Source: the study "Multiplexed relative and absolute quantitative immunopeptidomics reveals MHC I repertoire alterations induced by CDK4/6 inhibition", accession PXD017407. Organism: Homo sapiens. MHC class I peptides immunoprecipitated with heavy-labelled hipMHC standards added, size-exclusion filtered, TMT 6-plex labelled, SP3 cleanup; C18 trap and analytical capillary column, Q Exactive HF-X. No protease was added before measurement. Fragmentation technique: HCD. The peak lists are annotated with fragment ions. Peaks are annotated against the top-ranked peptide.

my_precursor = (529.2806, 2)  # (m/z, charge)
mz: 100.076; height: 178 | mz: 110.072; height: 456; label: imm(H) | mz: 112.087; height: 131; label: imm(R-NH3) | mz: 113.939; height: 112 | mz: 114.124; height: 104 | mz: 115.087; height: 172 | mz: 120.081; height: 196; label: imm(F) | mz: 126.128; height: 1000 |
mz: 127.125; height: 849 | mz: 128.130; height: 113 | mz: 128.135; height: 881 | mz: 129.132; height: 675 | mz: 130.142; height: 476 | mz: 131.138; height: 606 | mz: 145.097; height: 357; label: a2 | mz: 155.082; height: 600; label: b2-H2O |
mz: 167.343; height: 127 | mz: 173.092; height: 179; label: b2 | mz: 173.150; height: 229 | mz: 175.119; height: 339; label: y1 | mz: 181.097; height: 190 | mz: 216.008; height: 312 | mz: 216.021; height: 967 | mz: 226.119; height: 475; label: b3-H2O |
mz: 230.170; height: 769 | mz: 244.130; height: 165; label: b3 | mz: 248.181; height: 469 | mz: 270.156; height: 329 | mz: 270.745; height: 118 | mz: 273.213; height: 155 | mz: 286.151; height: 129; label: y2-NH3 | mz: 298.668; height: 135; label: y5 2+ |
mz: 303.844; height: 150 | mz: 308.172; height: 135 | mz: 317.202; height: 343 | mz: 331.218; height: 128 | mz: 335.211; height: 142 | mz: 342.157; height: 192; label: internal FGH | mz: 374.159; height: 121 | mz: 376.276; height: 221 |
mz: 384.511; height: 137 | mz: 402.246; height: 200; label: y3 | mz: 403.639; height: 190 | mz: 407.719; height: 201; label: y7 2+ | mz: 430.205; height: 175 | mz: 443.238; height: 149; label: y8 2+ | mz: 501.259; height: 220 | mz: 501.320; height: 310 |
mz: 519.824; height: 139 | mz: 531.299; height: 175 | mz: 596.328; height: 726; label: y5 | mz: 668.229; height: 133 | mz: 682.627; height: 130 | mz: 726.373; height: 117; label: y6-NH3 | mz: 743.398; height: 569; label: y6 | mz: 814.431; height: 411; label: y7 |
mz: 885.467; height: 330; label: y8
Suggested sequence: ATAAFGHVQR [confident]
Formula: C46H72N16O13
Precursor mass error: +0.2 ppm
Intensity explained: 34%
Backbone bonds with an ion: 6 of 9
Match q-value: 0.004
From protein: Oxygen-dependent coproporphyrinogen-III oxidase, mitochondrial (CPOX, P36551)
Protein positions: 89-98
Organism: Homo sapiens
Precursor neutral mass: 1056.547 Da
Order not shown by the fragments: A1-T2, G6-H7, V8-Q9